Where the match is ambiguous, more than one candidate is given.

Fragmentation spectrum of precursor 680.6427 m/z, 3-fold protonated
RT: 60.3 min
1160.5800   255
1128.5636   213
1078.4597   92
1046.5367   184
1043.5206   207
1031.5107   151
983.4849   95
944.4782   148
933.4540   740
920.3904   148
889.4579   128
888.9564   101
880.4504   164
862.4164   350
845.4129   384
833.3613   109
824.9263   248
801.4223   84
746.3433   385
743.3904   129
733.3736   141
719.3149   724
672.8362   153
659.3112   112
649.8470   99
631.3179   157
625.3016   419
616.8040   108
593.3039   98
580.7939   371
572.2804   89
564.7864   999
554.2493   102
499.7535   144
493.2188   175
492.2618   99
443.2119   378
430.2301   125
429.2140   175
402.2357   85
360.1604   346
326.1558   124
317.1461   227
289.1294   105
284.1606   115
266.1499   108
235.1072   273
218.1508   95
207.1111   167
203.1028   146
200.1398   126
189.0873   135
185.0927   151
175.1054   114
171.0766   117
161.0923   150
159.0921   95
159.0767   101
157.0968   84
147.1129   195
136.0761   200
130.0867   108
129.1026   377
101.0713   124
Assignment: C[Carbamidomethyl]KPGYWGLSASNPEGC[Carbamidomethyl]TR
Estimated confidence: 90%
Monoisotopic mass: 2038.8989 Da; Error: +3.6 ppm; Matched intensity: 18%; Bonds covered: 7 of 17; From protein: Laminin subunit alpha-5 (Lama5, Q61001); Location: 764-781; Organism: Mus musculus
Labelled peaks:
m/z 493.2188: y4
m/z 719.3149: y6 +PE
m/z 360.1604: y6++
m/z 833.3613: y7 +N
m/z 920.3904: y8 +S
m/z 1078.4597: y10 +SA
m/z 289.1294: b2 +C[Carbamidomethyl]K
m/z 443.2119: b4 +PG
m/z 136.0761: immonium Y
m/z 159.0921: immonium W

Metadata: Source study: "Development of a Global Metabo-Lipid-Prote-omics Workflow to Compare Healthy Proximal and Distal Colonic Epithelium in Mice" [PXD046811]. The origin of the sample is Mus musculus. The sample: genotype: wild type; health: healthy. Proteins were cut into peptides with trypsin. The instrument was Q Exactive HF-X, and the fragmentation method was HCD.